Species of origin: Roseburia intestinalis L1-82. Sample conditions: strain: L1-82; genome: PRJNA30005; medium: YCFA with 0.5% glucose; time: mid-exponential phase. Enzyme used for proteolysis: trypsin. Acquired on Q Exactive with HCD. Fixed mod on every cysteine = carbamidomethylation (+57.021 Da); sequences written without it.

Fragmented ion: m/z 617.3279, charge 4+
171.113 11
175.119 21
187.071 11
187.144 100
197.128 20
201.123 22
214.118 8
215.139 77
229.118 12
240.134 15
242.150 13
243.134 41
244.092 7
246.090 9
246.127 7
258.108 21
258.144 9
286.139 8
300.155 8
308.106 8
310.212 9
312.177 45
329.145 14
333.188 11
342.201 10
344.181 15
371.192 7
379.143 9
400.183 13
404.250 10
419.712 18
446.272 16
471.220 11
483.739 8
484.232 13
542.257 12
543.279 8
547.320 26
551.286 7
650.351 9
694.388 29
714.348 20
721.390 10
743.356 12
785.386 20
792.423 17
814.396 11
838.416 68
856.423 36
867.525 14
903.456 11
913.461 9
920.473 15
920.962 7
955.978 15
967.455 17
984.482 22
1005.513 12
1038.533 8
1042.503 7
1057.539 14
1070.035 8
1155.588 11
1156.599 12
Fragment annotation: 404.25 -> y3 +KEK, 551.29 -> y4 +M[Oxidation], 714.35 -> y5 +Y, 785.39 -> y6 +A, 856.42 -> y7 +A, 984.48 -> y8 +Q, 955.98 -> y17++, 1005.51 -> y18++ +V, 1070.04 -> y19++ +E, 215.14 -> b2 +LT, 258.14 -> y2-H2O, 650.35 -> y5-CH4SO, 721.39 -> y6-CH4SO, 792.42 -> y7-CH4SO, 838.42 -> y7-H2O, 419.71 -> y7-H2O++, 967.46 -> y8-NH3, 483.74 -> y8-H2O++, 484.23 -> y8-NH3++, 197.13 -> b2-H2O, 310.21 -> b3-H2O, 187.14 -> a2, 171.11 -> internal VA, 187.07 -> internal DA, 201.12 -> internal EV-CO, 229.12 -> internal EV, 242.15 -> internal IQ, 243.13 -> internal IE, 300.16 -> internal EVA, 342.20 -> internal IEV, 344.18 -> internal TIE, 371.19 -> internal EVAA
Ranking:
1) LTIEVAAEKVEDAIQAAYM[Oxidation]KEK (99%)
Molecular formula: C108H180N26O37S | Explained intensity: 61% | Bonds covered: 10 of 21 | Source protein: Trigger factor (tig, C7GE02) | Residues: 15-36 | Taxon: Roseburia intestinalis | Neutral mass: 2465.282 Da | Residues the ladder does not order: L1-T2, A6-I14, K20-K22
Probably co-isolated: AADAAAAIGEGLQAFCIPGSVADHR, 4+, precursor 617.81. Ions: 175.12 -> y1, 258.11 -> b3, 312.18 -> y2, 329.15 -> b4, 400.18 -> b5, 471.22 -> b6, 542.26 -> b7